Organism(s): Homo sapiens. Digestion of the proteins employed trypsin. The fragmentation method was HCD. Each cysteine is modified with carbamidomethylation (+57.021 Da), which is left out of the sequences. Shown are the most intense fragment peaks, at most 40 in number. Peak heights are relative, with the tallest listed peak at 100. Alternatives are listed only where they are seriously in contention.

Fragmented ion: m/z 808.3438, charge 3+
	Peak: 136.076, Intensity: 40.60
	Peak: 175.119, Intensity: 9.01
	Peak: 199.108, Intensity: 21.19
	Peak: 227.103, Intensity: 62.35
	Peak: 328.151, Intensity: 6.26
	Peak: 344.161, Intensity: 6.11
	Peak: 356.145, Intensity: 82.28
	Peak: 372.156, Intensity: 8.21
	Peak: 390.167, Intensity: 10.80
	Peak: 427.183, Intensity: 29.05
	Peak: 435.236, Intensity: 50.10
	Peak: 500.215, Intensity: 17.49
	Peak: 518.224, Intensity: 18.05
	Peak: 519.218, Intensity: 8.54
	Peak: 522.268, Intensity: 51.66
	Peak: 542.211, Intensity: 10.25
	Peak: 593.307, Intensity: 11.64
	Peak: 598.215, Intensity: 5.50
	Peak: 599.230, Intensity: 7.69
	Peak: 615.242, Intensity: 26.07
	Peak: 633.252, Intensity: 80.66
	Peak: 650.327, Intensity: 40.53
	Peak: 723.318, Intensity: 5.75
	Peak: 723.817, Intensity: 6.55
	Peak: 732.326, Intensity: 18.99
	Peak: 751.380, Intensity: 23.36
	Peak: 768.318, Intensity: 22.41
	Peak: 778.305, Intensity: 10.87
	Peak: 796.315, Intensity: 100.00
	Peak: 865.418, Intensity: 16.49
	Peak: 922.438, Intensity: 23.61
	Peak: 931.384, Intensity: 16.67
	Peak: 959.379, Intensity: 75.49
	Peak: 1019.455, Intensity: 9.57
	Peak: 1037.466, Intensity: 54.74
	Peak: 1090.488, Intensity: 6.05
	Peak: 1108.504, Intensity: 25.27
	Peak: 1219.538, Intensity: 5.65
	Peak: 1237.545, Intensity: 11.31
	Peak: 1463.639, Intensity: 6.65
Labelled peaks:
internal PEE: 356.145
y4: 522.268
y3: 435.236
immonium Y: 136.076
y6: 650.327
internal PEEA: 427.183
y9: 922.438
y7: 751.380
y8: 865.418
y5: 593.307
internal YPE: 390.167
y10-NH3: 1019.455
y1: 175.119
internal YPE-H2O: 372.156
y14-NH3++ 13C: 723.817
y11-NH3: 1090.488
y14-NH3++: 723.318
y12-NH3: 1219.538
Best hit: (ac)-EGYQDYYPEEANGNTGASPYR
Estimated probability: 90%
Modifications: acetylation on the N-terminus; Chemical formula: C105H143N27O40; Calculated mass: 2421.9986 Da; Mass error: +4.5 ppm; Precursor neutral mass: 2422.010 Da; Residues whose order the peaks leave open: E1-N12, P19-Y20